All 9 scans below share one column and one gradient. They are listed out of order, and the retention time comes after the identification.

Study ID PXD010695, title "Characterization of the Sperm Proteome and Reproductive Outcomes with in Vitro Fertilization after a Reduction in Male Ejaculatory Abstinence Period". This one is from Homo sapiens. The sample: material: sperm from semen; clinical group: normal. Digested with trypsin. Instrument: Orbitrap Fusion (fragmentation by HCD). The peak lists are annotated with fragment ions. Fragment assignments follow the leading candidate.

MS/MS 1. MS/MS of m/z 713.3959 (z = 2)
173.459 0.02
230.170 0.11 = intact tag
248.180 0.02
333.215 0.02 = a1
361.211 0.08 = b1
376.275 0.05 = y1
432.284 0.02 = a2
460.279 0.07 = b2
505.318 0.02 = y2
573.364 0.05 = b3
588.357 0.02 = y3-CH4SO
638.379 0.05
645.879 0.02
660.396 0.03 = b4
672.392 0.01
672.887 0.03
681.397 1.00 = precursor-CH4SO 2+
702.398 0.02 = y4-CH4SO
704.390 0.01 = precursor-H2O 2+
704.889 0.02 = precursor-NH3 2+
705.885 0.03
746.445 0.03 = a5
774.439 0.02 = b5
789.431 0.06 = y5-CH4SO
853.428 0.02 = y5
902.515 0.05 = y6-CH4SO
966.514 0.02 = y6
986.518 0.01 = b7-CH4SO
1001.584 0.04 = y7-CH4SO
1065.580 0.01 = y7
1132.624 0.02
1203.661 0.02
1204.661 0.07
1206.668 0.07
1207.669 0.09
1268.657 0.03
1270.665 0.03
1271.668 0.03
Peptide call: [TMT6plex]-MVLSNM[Oxidation]EK[TMT6plex]
Match confidence: 0.99
Other contenders: -
tR = 19.9 min

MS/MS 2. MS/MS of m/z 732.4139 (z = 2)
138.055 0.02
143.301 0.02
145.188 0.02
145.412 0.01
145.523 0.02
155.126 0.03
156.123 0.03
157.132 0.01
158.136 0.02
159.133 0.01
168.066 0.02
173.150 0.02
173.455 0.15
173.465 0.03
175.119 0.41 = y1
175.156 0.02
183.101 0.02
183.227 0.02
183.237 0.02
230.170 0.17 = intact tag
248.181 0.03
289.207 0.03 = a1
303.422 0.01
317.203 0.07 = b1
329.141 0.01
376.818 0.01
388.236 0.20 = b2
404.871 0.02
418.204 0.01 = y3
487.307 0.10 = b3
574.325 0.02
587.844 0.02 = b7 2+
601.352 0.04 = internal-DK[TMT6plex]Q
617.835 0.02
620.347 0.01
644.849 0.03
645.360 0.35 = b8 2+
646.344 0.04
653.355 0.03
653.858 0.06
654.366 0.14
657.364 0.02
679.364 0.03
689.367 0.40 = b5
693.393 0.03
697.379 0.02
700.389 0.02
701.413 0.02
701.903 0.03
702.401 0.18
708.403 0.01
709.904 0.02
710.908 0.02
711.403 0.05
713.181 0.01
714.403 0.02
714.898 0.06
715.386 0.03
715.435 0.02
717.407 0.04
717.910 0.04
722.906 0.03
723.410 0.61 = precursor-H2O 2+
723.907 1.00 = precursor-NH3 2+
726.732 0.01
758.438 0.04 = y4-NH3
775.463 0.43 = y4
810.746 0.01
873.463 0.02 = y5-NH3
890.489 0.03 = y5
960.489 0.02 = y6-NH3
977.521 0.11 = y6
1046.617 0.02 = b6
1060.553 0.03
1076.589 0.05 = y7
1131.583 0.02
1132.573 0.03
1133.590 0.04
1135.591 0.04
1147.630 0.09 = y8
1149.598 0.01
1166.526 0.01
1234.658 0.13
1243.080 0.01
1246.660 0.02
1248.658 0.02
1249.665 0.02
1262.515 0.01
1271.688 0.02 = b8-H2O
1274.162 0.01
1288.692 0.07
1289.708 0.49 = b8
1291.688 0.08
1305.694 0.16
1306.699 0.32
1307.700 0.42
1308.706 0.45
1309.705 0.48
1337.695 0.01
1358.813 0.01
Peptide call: [TMT6plex]-SAVSDK[TMT6plex]QDR
Match confidence: 0.99
Other contenders: -
tR = 9.8 min

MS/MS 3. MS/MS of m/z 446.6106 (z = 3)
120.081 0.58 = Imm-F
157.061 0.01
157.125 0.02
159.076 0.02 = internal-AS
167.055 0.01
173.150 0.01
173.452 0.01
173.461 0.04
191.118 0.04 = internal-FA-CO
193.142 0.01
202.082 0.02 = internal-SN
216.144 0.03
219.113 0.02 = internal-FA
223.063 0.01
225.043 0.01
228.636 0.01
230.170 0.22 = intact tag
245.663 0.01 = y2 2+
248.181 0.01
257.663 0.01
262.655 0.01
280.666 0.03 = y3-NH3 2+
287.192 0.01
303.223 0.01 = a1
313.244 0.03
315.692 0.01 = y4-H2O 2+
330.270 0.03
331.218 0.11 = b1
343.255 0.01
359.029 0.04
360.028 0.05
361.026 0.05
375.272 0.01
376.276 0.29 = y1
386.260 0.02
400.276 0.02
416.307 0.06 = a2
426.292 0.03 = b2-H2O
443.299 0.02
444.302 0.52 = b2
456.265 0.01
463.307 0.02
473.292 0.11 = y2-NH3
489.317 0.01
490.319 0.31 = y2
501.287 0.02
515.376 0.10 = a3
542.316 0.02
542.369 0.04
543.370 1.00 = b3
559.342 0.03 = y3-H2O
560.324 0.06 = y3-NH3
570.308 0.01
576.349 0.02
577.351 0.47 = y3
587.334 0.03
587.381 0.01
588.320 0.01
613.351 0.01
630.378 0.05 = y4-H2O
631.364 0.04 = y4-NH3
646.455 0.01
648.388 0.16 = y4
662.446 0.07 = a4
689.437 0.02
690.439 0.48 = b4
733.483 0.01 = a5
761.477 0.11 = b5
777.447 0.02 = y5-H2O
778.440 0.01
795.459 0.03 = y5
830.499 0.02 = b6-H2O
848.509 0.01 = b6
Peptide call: [TMT6plex]-TLVFASNK[TMT6plex]
Match confidence: 0.99
Other contenders: -
tR = 23.6 min

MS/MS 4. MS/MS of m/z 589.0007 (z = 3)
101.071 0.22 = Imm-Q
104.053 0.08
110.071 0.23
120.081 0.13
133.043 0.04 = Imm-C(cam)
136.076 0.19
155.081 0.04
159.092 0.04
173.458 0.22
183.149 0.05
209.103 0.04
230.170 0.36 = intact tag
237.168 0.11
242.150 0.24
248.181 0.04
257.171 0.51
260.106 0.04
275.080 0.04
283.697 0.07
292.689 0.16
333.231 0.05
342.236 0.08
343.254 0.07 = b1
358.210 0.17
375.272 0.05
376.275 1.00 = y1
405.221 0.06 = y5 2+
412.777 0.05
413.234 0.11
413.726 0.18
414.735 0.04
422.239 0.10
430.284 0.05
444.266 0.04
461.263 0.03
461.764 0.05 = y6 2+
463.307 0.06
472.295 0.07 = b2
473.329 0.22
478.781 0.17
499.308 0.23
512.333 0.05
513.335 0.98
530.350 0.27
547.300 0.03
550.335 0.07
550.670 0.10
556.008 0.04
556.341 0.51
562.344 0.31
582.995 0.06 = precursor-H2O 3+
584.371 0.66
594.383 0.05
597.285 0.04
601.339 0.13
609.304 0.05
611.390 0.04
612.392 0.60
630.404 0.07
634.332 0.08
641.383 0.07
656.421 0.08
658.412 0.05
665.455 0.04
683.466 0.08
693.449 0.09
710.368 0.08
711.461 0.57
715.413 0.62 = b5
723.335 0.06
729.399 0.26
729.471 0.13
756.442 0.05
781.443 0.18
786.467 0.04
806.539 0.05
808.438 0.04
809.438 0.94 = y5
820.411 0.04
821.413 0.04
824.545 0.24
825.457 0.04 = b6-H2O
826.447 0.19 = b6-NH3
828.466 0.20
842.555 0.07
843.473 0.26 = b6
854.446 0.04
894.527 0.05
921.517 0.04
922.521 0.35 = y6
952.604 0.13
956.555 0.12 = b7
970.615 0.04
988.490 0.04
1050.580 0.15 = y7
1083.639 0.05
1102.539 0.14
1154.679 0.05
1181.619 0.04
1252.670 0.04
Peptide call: [TMT6plex]-IEGSVQLSC[Carbamidomethyl]SVK[TMT6plex]
Match confidence: 0.98
Other contenders: -
tR = 33.0 min

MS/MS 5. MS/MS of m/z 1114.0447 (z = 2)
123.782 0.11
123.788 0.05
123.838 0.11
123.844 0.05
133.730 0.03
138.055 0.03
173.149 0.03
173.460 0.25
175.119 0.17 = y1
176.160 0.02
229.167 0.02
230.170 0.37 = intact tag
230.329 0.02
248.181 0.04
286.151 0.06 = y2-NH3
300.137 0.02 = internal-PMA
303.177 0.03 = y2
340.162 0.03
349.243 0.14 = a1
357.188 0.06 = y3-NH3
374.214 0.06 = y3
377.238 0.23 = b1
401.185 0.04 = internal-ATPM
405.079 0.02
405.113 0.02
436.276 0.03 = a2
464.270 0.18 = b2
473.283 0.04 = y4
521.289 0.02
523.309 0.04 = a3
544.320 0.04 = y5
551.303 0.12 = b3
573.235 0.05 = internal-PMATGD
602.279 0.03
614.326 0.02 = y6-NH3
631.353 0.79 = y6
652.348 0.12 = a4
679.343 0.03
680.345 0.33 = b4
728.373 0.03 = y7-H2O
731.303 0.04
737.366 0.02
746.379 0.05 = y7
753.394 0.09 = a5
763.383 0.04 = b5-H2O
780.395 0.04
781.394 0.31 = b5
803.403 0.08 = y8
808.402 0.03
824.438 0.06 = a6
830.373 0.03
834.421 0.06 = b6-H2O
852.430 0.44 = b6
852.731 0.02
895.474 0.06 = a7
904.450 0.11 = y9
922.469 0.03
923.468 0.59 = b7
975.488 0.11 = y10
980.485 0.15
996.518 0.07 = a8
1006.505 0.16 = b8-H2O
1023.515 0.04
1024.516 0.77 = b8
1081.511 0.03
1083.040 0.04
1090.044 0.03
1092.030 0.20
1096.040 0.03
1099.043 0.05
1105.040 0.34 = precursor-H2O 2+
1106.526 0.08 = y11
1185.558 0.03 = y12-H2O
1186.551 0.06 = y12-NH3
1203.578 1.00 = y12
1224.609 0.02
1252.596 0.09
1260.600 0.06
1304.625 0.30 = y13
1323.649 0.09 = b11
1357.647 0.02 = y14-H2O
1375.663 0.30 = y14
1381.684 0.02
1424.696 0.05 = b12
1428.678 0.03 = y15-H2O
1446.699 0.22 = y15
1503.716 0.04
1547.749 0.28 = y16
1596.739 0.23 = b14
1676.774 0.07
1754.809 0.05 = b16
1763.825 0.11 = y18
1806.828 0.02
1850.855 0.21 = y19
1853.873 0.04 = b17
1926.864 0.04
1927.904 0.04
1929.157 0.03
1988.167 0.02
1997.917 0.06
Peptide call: [TMT6plex]-FSSETAATPMATGDSAVAQR
Match confidence: 0.99
Other contenders: -
tR = 20.9 min

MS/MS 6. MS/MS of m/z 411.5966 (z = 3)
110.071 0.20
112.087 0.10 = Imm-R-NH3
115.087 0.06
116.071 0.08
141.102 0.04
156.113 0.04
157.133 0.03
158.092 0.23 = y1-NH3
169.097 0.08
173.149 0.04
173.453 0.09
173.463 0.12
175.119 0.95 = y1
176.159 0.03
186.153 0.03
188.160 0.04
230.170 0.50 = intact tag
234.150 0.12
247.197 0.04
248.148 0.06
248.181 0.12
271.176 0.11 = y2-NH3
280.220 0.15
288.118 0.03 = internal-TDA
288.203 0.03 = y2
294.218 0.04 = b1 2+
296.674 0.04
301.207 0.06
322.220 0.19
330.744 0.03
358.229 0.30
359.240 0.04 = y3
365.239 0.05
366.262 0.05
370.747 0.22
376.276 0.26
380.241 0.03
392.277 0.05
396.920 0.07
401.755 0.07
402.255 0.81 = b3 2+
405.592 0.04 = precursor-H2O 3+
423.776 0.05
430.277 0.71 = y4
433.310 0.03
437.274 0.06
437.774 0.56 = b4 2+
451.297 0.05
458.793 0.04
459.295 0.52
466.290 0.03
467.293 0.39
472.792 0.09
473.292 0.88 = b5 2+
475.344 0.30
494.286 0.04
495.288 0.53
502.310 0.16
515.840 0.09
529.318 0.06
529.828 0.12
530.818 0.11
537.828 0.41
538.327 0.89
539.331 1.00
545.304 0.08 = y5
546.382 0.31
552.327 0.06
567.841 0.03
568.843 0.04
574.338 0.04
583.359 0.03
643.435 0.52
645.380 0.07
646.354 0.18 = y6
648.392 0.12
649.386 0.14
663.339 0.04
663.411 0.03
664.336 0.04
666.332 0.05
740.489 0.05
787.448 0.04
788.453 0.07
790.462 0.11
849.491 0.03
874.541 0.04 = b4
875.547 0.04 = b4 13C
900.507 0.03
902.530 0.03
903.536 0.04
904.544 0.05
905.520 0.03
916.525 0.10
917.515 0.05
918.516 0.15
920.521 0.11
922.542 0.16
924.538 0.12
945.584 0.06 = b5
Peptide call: [TMT6plex]-K[TMT6plex]TDAAIR
Match confidence: 0.99
Other contenders: -
tR = 11.8 min

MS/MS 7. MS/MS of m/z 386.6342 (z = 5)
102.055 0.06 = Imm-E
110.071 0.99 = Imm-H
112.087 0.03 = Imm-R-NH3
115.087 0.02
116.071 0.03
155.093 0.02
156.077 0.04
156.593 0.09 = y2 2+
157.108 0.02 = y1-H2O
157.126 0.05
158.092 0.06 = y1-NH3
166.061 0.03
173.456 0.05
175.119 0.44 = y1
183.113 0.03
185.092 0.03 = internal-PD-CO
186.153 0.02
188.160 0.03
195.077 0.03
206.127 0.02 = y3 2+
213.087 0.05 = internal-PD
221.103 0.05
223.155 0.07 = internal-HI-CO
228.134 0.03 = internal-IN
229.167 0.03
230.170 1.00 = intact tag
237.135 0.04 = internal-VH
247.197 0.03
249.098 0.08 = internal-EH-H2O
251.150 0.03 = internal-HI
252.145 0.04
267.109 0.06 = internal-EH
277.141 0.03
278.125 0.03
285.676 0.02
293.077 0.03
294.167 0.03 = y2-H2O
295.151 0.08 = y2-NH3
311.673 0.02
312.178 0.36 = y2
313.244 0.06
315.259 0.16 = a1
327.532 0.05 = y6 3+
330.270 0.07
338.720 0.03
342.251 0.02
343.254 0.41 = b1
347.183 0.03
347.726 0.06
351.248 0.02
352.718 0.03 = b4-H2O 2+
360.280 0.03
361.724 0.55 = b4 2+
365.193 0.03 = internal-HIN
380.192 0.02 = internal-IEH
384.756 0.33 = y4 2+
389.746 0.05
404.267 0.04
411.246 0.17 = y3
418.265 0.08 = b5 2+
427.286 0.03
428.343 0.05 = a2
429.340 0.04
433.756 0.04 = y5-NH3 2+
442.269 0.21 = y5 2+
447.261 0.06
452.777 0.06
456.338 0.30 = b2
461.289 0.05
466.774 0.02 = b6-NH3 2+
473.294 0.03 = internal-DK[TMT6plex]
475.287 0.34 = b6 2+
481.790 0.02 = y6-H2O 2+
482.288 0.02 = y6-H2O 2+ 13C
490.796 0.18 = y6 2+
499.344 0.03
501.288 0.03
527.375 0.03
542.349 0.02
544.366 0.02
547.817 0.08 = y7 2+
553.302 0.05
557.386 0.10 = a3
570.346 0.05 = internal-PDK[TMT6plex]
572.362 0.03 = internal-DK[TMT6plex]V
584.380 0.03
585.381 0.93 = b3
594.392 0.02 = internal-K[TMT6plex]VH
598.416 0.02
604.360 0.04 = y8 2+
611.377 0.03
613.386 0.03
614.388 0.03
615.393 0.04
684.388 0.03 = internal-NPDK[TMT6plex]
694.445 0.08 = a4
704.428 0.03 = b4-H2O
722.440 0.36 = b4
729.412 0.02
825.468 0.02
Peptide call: [TMT6plex]-LIEHINPDK[TMT6plex]VHR
Match confidence: 0.99
Other contenders: -
tR = 17.3 min

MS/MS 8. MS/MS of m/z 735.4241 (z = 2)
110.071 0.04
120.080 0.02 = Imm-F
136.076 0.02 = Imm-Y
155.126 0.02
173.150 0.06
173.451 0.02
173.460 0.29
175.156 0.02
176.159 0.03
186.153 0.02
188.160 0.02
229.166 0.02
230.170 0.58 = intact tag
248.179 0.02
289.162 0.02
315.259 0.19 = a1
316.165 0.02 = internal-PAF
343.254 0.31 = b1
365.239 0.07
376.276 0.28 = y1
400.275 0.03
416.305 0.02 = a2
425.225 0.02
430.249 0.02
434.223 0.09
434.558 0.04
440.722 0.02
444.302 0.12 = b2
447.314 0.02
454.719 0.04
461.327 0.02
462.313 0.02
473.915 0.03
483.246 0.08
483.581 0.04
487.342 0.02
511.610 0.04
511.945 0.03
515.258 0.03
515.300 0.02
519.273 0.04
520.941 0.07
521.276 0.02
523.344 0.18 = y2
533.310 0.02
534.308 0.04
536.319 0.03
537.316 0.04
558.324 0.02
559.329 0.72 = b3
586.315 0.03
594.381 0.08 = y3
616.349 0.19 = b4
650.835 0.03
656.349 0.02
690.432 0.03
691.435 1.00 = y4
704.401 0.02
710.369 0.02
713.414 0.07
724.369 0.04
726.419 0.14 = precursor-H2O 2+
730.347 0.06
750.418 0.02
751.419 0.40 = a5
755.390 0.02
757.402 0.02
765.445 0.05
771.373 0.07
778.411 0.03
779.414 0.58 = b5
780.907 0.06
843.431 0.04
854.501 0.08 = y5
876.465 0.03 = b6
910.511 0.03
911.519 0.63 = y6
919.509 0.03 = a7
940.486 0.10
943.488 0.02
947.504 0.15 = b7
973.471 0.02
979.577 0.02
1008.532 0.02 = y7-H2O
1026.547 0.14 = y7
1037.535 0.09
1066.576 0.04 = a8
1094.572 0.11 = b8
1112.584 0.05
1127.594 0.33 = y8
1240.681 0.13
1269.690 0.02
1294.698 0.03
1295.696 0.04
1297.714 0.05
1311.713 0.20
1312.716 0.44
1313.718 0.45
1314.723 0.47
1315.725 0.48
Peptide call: [TMT6plex]-LTDGYPAFK[TMT6plex]
Match confidence: 0.99
Other contenders: -
tR = 26.0 min

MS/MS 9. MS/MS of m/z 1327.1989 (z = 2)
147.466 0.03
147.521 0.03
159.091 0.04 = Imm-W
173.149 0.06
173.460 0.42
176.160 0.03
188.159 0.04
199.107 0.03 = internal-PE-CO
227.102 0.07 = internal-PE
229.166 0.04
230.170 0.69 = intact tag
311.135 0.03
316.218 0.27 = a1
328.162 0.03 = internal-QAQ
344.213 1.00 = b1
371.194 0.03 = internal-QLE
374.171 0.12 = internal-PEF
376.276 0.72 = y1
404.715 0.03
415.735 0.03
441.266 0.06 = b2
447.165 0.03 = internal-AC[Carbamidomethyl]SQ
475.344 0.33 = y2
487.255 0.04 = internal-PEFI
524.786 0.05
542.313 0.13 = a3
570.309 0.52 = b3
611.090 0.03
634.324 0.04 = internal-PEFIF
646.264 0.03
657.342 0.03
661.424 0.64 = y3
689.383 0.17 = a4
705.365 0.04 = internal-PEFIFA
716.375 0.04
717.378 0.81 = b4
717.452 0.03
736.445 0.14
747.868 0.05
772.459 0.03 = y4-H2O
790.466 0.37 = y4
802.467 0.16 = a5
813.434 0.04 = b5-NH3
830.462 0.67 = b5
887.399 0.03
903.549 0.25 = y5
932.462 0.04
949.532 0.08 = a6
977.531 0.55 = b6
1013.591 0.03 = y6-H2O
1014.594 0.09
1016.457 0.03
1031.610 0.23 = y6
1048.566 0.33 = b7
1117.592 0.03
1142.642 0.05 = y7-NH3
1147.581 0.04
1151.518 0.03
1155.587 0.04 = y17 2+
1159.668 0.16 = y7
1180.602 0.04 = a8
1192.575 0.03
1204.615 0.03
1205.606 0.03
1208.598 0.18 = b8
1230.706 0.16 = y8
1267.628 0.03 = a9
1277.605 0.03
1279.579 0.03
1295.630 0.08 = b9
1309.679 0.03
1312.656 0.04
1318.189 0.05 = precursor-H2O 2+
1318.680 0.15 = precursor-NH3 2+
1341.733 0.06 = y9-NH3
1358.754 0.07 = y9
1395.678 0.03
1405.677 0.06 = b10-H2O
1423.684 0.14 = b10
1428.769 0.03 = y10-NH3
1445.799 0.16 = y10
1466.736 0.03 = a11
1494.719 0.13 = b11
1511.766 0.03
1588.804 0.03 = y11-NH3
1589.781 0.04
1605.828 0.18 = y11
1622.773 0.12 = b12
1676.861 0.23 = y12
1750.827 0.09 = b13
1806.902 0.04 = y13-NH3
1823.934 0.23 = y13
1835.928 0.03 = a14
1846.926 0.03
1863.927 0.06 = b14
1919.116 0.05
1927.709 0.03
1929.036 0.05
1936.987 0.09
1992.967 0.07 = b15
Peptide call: [TMT6plex]-NPEFIFAC[Carbamidomethyl]SQAQQLEWVK[TMT6plex]
Match confidence: 0.99
Other contenders: -
tR = 33.8 min